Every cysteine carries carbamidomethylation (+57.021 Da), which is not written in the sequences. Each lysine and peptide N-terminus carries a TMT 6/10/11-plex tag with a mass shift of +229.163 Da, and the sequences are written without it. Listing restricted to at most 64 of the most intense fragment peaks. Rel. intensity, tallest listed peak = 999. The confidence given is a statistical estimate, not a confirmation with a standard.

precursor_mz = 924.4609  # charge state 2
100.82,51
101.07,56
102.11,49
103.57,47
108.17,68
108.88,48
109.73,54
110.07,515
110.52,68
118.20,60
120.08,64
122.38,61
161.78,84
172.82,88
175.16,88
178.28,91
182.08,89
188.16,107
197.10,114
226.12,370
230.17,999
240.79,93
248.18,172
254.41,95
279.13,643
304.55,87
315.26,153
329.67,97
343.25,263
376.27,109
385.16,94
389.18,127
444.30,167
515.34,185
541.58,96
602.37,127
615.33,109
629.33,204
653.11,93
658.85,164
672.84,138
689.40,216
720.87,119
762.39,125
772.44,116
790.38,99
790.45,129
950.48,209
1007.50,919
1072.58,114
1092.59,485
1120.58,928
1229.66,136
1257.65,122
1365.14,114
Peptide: LTASSTCGLHSPQPY
Match probability: 0.99
Modifications: only the fixed ones
Molecular formula: C77[13C]4H127N20[15N]O26S
Calculated mass: 1846.9086 Da
Precursor mass error: -0.8 ppm
Backbone bonds with an ion: 13 of 14
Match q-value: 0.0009
Protein: Laminin subunit beta-2 (Lamb2, Q61292)
Residues: 65-79
Protein's organism: Mus musculus
Observed mass: 1846.907 Da
Residues the ladder does not order: P12-Q13
Assigned peaks:
- Q immonium, 101.07
- H immonium, 110.07
- y1, 182.08
- internal-PQ, 226.12
- whole tag, 230.17
- y2, 279.13
- a1, 315.26
- b1, 343.25
- y3-H2O, 389.18
- b2, 444.30
- b3, 515.34
- b4, 602.37
- b10^2, 629.33
- b11^2, 672.84
- b5, 689.40
- b6-H2O, 772.44
- b6, 790.45
- b7, 950.48
- b8, 1007.50
- a9, 1092.59
- b9, 1120.58
- b10, 1257.65

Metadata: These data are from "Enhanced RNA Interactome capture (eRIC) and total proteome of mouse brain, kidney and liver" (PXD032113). Species of origin: Mus musculus. Sample conditions: strain: C57BL/6J; genotype: wild type. Proteolytic enzyme: trypsin. Measurements were performed with Orbitrap Fusion Lumos as the instrument.